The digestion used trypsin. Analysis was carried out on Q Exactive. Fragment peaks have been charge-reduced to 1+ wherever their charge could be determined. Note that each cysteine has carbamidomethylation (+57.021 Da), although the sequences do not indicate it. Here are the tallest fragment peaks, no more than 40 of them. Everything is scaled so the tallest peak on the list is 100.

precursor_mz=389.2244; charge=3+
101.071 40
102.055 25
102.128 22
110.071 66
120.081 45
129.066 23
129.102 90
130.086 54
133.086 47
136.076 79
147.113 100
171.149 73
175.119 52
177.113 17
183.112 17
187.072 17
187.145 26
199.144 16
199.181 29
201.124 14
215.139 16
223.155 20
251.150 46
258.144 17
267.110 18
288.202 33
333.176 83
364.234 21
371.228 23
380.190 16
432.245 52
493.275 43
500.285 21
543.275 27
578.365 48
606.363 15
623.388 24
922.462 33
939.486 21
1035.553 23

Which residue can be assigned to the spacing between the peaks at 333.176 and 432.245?
The spacing comes out at 99.069. That corresponds to valine (V), residue mass 99.068.

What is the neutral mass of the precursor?
From (m/z − 1.00728) × 3 we get 1164.651 Da.

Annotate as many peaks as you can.
147.113  y1
129.102  y1-H2O
333.176  y3
110.071  imm H
130.086  y1-NH3
432.245  y4
578.365  a5
251.150  LH internal
493.275  b4
101.071  imm Q
922.462  y8-NH3
199.181  a2
543.275  y5-NH3
102.055  imm E
1035.553  y9-NH3
364.234  b3
939.486  y8
223.155  LH-CO internal
267.110  HE internal
258.144  y2-H2O
187.072  GE internal
380.190  LHE internal
606.363  b5

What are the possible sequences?
LLHELQVGEK
Chance of being right: 99%
Lower-ranked matches: none close